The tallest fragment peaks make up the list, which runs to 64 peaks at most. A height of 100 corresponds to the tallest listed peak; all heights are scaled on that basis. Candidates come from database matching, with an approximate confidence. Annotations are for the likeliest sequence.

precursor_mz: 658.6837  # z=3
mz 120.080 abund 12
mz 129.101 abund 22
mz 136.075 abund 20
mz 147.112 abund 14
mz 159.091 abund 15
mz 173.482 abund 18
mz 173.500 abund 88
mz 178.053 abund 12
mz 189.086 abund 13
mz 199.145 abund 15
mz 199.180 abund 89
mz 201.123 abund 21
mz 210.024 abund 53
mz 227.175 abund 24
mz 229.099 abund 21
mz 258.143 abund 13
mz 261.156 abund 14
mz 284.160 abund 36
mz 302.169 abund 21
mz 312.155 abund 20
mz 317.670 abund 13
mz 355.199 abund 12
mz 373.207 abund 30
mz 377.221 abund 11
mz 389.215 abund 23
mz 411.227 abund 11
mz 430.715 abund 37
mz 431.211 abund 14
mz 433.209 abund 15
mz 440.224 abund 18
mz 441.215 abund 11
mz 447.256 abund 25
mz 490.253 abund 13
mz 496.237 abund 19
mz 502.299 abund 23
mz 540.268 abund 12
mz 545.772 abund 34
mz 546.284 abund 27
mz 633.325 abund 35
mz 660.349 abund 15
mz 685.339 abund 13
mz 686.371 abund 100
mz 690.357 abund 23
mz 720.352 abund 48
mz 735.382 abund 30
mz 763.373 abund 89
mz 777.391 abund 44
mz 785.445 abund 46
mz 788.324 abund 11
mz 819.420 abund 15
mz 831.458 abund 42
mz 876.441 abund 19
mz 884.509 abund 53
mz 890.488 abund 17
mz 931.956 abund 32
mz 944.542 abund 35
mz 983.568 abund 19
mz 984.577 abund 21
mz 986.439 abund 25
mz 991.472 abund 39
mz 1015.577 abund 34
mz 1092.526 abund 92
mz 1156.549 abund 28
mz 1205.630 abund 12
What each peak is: y1 +K at 147.112 | y4 +DVE at 490.253 | y6 +PV at 686.371 | y7 +V at 785.445 | y8 +V at 884.509 | y9 +V at 983.568 | b4 at 440.224 | b6²⁺ +PP at 317.670 | b7 +E at 763.373 | b8²⁺ +P at 430.715 | b9 +M at 991.472 | b9²⁺ at 496.237 | b10²⁺ +V at 545.772 | y1-H2O at 129.101 | y2-H2O at 258.143 | a7 at 735.382 | int(PVD) at 312.155 | int(VPVD) at 411.227 | int(PVDVE) at 540.268 | y9+i at 984.577
Top hit: RPEGPPEPMVVVPVDVEK
ID confidence: 0.99
Mods: none | Theoretical neutral mass: 1973.0292 Da | Bonds covered: 10 of 17 | Taxon: Mus musculus | Neutral mass: 1973.029 Da
Probably mixed in: TSIAIDTIINQK, 2+, precursor 658.88. Ions: b2 at 189.086 | b3 at 302.169 | b4 at 373.207 | y3 at 389.215 | y4 at 502.299 | y7 at 831.458 | y8 at 944.542 | y9 at 1015.577

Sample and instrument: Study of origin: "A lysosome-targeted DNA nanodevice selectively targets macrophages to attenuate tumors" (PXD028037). In terms of species, the sample is from Mus musculus. For digestion, trypsin was used. Instrument: Orbitrap Fusion Lumos (fragmentation by HCD).